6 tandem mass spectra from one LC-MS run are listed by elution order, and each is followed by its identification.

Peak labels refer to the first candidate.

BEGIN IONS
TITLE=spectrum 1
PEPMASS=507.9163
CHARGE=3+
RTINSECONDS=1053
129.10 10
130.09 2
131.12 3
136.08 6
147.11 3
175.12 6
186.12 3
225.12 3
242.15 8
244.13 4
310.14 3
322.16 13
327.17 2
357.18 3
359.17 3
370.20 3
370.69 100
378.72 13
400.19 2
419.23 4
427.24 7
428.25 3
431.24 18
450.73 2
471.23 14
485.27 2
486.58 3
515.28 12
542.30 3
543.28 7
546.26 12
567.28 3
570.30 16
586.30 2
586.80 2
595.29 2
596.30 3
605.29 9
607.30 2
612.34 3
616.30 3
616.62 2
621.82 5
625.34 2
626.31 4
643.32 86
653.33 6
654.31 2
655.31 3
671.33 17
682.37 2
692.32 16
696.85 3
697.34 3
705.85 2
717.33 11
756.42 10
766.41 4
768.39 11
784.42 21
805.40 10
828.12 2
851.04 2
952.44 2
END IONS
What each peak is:
ion	m/z
y1 +K	147.11
y5	419.23
y7 +GE	605.29
y8 +S	692.32
y9 +I	805.40
y10 +M[+15.9949]	952.44
b3 +RDQ	400.19
b4 +A	471.23
b5 +V	570.30
b6 +M[+15.9949]	717.33
b6^2+	359.17
y1-H2O	129.10
y1-NH3	130.09
y2-H2O	186.12
a5	542.30
parent-CH4SO^3+	486.58
Best candidate: RDQAVM[+15.9949]ISGESGAGK [0.99]
Bond coverage: 8 of 14 | Residues the ladder does not order: R1-Q3, G9-E10, S11-G14

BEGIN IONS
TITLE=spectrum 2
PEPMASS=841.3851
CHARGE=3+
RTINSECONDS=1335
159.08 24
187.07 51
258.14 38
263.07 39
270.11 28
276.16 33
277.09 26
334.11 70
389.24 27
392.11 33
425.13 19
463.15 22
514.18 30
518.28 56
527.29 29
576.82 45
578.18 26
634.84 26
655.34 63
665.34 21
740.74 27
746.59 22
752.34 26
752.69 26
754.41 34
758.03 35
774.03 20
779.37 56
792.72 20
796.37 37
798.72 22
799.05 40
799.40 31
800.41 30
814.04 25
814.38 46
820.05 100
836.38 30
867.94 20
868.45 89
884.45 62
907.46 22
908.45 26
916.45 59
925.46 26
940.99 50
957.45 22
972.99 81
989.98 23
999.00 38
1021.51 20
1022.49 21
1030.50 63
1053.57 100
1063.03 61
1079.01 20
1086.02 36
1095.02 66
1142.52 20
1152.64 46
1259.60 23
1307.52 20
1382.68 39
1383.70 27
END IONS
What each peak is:
ion	m/z
y2 +EK	276.16
y3 +L	389.24
y4 +E	518.28
y5 +H	655.34
y6 +V	754.41
y7 +N	868.45
y9 +GK	1053.57
y9^2+	527.29
y10 +V	1152.64
y10^2+	576.82
y12 +DD	1382.68
y16^2+	916.45
y17^2+ +L	972.99
y18^2+ +D	1030.50
y19^2+ +E	1095.02
y20^3+ +M[+15.9949]	779.37
b2 +AD	187.07
b3 +M[+15.9949]	334.11
b4 +E	463.15
b5 +D	578.18
y2-H2O	258.14
y16-CH4SO^2+	884.45
y17-CH4SO^2+	940.99
y19-CH4SO^2+	1063.03
y19-H2O^2+	1086.02
b3-CH4SO	270.11
b5-CH4SO	514.18
a2	159.08
parent-CH4SO^3+	820.05
internal-DM[+15.9949]	263.07
internal-M[+15.9949]E	277.09
internal-DM[+15.9949]E	392.11
Best candidate: ADM[+15.9949]EDLM[+15.9949]SSKDDVGKNVHELEK [0.99]
Bond coverage: 14 of 21 | Residues the ladder does not order: A1-D2, M7-K10, G14-K15, E21-K22

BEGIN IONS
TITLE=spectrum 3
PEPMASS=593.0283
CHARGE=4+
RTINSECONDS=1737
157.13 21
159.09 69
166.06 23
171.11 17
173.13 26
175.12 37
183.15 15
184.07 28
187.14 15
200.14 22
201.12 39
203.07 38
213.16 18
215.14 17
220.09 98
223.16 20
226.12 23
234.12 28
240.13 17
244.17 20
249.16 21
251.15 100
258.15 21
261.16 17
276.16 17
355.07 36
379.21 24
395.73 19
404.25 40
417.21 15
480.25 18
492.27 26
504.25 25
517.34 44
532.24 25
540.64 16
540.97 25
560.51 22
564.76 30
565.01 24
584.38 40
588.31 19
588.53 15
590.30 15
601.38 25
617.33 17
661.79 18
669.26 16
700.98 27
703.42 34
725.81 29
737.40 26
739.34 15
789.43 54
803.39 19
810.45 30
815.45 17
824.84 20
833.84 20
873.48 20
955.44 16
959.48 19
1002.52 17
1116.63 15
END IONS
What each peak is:
ion	m/z
y2 +EK	276.16
y3 +K	404.25
y4 +I	517.34
y5 +W	703.42
y6^2+ +S	395.73
y17^4+	564.76
b2 +LH	251.15
b3 +Q	379.21
b11^2+	725.81
b13^2+ +ES	833.84
y2-H2O	258.15
b13-H2O^2+	824.84
a2	223.16
parent-H2O^4+	588.53
imm W	159.09
y17^4+ 13C	565.01
Best candidate: LHQFFRDM[+15.9949]DDEESWIKEK [0.90]
Bond coverage: 9 of 17 | Residues the ladder does not order: F4-E11, E17-K18

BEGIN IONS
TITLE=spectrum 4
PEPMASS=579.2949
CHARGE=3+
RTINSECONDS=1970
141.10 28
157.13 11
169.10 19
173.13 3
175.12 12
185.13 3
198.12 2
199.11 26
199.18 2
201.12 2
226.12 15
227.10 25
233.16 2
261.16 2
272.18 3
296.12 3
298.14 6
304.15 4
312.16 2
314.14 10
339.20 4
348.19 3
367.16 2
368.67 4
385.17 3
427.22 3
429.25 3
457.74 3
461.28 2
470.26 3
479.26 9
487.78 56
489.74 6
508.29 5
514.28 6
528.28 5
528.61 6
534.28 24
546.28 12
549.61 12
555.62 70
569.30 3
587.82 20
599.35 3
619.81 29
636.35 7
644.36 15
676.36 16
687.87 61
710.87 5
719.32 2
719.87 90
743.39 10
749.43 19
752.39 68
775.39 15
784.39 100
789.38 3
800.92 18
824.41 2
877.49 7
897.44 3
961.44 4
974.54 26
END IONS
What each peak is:
ion	m/z
y1 +R	175.12
y4^2+ +M[+15.9949]RE	304.15
y5^2+ +E	368.67
y7^2+ +LE	489.74
y8^2+ +L	546.28
y9^2+ +F	619.81
y10^2+ +L	676.36
y11^2+ +S	719.87
y12^2+ +E	784.39
y13^3+ +P	555.62
b2 +AP	169.10
b3 +E	298.14
b4 +S	385.17
y5-NH3	719.32
y7-NH3	961.44
y7-CH4SO^2+	457.74
y8-CH4SO^2+	514.28
y9-CH4SO^2+	587.82
y10-CH4SO^2+	644.36
y11-CH4SO^2+	687.87
y11-H2O^2+	710.87
y12-CH4SO^2+	752.39
y12-H2O^2+	775.39
y13-NH3^2+	824.41
b4-H2O	367.16
a2	141.10
internal-PES-H2O	296.12
internal-PES	314.14
internal-SLF	348.19
internal-PESL	427.22
internal-SLFL	461.28
Best candidate: APESLFLLEEM[+15.9949]RER [0.99]
Bond coverage: 10 of 13 | Residues the ladder does not order: L8-E9, M11-E13

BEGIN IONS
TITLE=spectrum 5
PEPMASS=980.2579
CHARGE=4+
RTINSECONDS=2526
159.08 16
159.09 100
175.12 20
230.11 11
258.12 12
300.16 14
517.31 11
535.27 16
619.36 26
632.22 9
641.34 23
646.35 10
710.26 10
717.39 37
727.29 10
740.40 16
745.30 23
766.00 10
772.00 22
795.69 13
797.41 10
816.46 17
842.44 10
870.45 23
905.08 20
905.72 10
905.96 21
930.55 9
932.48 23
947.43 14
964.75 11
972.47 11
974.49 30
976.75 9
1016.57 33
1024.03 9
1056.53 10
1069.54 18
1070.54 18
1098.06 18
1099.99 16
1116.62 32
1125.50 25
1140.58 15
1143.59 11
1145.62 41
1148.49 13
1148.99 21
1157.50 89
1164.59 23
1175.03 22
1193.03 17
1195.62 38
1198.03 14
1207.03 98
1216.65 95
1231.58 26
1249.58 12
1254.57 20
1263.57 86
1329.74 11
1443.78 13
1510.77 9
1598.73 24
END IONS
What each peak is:
ion	m/z
y1 +R	175.12
y9	932.48
y10 +H	1069.54
y10^2+	535.27
y11 +A	1140.58
y17^2+	870.45
y18^2+ +A	905.96
y19^2+ +H	974.49
y20^2+ +V	1024.03
y23^2+ +PVF	1195.62
y23^3+	797.41
b3 +DAI	300.16
b14-H2O	1510.77
a2	159.08
y10 13C	1070.54
Best candidate: DAIKPNLM[+15.9949]QTLEGTPVFVHAGPFANIAHGNSSIIADR [0.90]
Bond coverage: 10 of 36 | Residues the ladder does not order: D1-I3, K4-T14, P15-F17, G21-I26, G29-D36

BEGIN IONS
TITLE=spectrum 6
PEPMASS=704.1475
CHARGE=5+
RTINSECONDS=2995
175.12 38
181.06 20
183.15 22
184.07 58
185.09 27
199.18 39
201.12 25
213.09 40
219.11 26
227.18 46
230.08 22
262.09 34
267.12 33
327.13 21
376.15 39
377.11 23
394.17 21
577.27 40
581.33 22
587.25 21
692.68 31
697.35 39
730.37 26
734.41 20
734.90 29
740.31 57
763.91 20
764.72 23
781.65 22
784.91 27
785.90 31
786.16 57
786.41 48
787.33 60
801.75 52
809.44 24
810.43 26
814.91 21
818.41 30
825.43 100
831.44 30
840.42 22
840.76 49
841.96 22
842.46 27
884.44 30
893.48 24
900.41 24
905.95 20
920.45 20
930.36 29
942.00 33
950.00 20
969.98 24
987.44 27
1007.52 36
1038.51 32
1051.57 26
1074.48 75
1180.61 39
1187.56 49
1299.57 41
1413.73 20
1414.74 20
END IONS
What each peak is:
ion	m/z
y1 +R	175.12
y6	818.41
y11^2+	697.35
y15^2+	905.95
y16^2+ +Q	969.98
y17^2+ +H	1038.51
y17^3+	692.68
y18^3+ +L	730.37
y20^3+ +TL	801.75
y21^3+ +A	825.43
b2 +NM[+15.9949]	262.09
b3 +D	377.11
b5 +PL	587.25
b8 +NDN	930.36
Best candidate: NM[+15.9949]DPLNDNIATLLHQSSDKFVSELWKDVDR [0.90]
Bond coverage: 13 of 29 | Residues the ladder does not order: N1-M2, P4-L5, N6-N8, T11-L12, S16-K19, F20-L24, W25-D29

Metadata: The biological material was derived from Homo sapiens. The digesting enzyme was trypsin. MS/MS on Orbitrap Fusion Lumos, fragmentation by HCD.